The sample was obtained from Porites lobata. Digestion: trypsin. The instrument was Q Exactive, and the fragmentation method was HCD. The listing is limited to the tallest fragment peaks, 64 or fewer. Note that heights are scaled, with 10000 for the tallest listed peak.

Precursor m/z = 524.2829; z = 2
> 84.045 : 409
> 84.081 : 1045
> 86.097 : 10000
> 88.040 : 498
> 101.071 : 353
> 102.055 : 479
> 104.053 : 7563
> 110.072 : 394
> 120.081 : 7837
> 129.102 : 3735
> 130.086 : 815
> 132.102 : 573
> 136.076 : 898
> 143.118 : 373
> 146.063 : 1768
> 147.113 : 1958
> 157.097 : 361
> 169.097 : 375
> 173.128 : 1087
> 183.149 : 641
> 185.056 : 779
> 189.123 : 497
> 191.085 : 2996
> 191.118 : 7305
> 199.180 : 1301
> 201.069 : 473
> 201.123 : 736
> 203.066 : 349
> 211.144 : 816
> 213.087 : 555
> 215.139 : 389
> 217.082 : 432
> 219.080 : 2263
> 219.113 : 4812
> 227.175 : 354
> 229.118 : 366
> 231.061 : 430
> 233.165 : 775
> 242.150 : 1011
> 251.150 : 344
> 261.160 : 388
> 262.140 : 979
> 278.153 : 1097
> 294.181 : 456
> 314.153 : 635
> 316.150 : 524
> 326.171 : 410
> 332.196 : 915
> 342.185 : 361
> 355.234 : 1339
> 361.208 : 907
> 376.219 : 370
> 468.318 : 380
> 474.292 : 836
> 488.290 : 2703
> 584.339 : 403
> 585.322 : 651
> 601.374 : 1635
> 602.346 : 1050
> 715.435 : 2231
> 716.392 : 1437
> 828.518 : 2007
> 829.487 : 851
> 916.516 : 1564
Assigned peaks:
| m/z | ion |
|---|---|
| 84.081 | imm K-NH3 |
| 86.097 | imm L/I |
| 88.040 | imm D |
| 104.053 | imm M |
| 129.102 | y1-H2O |
| 130.086 | y1-NH3 |
| 147.113 | y1 |
| 191.085 | a2 |
| 201.069 | b2-H2O |
| 219.080 | b2 |
| 278.153 | y2 |
| 314.153 | b3-H2O |
| 316.150 | internal-SLD |
| 326.171 | internal-DLP |
| 342.185 | internal-PIM |
| 488.290 | y4 |
| 601.374 | y5 |
| 829.487 | y7 |
| 916.516 | y8 |
Putative peptide: MSLDLPIMK 99%
Modifications: none
Calculated monoisotopic mass: 1046.5504 Da
Precursor mass error: +0.8 ppm
Intensity explained: 45%
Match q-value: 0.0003
Source protein: Muconolactone isomerase domain-containing protein (PLOB_00020394, A0ABN8NN55)
Organism: Porites lobata
Precursor neutral mass: 1046.551 Da
Residues whose order the peaks leave open: L3-D4, P6-I7